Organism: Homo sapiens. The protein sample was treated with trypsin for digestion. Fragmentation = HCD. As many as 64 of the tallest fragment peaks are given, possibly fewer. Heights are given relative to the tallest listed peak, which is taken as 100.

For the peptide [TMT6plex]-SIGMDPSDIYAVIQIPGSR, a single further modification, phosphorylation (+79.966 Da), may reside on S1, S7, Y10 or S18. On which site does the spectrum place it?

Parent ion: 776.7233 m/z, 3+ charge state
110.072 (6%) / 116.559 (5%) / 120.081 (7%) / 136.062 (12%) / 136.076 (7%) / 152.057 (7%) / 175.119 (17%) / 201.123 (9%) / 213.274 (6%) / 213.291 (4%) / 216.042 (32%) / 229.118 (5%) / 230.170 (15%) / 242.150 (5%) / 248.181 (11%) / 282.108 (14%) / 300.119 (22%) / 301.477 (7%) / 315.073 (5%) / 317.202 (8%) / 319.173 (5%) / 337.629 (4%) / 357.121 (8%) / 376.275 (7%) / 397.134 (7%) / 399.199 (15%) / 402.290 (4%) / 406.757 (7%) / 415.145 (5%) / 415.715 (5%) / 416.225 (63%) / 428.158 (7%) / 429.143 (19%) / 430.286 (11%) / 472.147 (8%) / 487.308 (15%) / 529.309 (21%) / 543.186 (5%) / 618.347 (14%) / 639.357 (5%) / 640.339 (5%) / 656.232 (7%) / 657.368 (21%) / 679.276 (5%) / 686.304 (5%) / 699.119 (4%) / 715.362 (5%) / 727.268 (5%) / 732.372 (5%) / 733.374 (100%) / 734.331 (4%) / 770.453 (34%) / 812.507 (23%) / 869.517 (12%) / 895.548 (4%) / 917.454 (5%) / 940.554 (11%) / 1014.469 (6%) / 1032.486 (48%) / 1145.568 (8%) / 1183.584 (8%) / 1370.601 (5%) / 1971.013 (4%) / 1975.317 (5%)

Judged by b8 at 1032.486, b9 at 1145.568 and y10 at 1183.584, the fit is to Y10 and not to S7. Judged by y4 at 416.225, y5 at 529.309 and y7 at 770.453, the fit is to Y10 and not to S18. A fit to b3 at 487.308, b5 at 733.374 and b8 at 1032.486 is obtained with Y10 and not with S1. The modification resides on Y10; written in full, [TMT6plex]-SIGMDPSDIY[Phospho]AVIQIPGSR.

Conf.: 99%
Annotation: 136.076 is imm(Y), 175.119 is y1, 201.123 is internal DI-CO, 216.042 is imm(Y(ph)), 229.118 is internal DI, 230.170 is cleaved tag, 242.150 is internal IQ, 282.108 is internal DPS-H2O, 300.119 is internal DPS, 315.073 is internal Y[Phospho]A, 317.202 is b1, 319.173 is y3, 357.121 is internal IY[Phospho], 399.199 is y4-NH3, 402.290 is a2, 415.145 is internal DPSD, 416.225 is y4, 428.158 is internal IY[Phospho]A, 430.286 is b2, 472.147 is internal DIY[Phospho], 487.308 is b3, 529.309 is y5, 543.186 is internal DIY[Phospho]A, 618.347 is b4, 639.357 is y6-H2O, 640.339 is y6-NH3, 656.232 is internal PSDIY[Phospho], 657.368 is y6, 715.362 is b5-H2O, 727.268 is internal PSDIY[Phospho]A, 733.374 is b5, 770.453 is y7, 869.517 is y8, 917.454 is b7, 940.554 is y9, 1014.469 is b8-H2O, 1032.486 is b8, 1145.568 is b9, 1183.584 is y10